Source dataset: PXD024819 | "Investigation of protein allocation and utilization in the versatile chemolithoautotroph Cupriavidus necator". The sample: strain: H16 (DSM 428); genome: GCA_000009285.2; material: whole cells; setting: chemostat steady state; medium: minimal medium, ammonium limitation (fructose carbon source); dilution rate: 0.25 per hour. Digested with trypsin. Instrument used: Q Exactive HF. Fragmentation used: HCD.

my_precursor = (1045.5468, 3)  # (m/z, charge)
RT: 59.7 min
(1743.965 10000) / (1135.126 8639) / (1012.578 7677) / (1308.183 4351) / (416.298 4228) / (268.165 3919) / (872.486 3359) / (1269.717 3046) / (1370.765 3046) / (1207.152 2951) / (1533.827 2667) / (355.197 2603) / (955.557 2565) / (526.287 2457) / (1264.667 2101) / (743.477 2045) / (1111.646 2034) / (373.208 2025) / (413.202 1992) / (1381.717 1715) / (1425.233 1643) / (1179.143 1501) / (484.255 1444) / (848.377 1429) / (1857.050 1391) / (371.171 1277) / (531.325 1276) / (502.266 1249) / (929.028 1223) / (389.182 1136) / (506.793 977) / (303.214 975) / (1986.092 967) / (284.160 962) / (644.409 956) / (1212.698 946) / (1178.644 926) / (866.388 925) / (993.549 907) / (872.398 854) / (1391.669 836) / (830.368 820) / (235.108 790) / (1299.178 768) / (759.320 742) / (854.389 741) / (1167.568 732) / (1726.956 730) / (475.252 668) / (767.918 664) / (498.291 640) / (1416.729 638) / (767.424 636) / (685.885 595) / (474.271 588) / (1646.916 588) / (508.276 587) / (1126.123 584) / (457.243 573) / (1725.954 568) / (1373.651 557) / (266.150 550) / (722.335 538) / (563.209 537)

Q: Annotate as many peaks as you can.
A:
y2	303.21
y3	416.30
y4	531.33
y5	644.41
y6	743.48
y8	955.56
y9	1012.58
y9^2	506.79
y10	1111.65
y11	1212.70
y12	1269.72
y13	1370.77
y13^2	685.89
y14	1533.83
y14^2	767.42
y15	1646.92
y16	1743.97
y16^2	872.49
y17	1857.05
y17^2	929.03
y18	1986.09
y18^2	993.55
y21^2	1135.13
y22^2	1178.64
y23^2	1207.15
y24^2	1264.67
y25^2	1308.18
y26^2	1381.72
y27^2	1425.23
b4	373.21
b7	722.34
b9	866.39
b14	1391.67
y16-18	1725.95
y21-18^2	1126.12
y25-18^2	1299.18
y27-17^2	1416.73
b3-18	268.17
b4-18	355.20
b5-18	502.27
b9-18	848.38
b14-18	1373.65
int. SF	235.11
int. PSV-18	266.15
int. PSV	284.16
int. PSVE	413.20
int. PIYT	475.25
int. PSVEL	526.29
y14^2 iso1	767.92
y22^2 iso1	1179.14
y16-18 iso1	1726.96

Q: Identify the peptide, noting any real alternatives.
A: ATLSFSDGSPSVELPIYTGTVGPDVIDIRK (high, 99%)

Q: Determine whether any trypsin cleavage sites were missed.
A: 1 found, after R29.

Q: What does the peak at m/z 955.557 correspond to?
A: The peak at m/z 955.557 belongs to y8, i.e. the last 8 residues (PDVIDIRK), charge 1+.

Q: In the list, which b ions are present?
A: b4, b7, b9 and b14.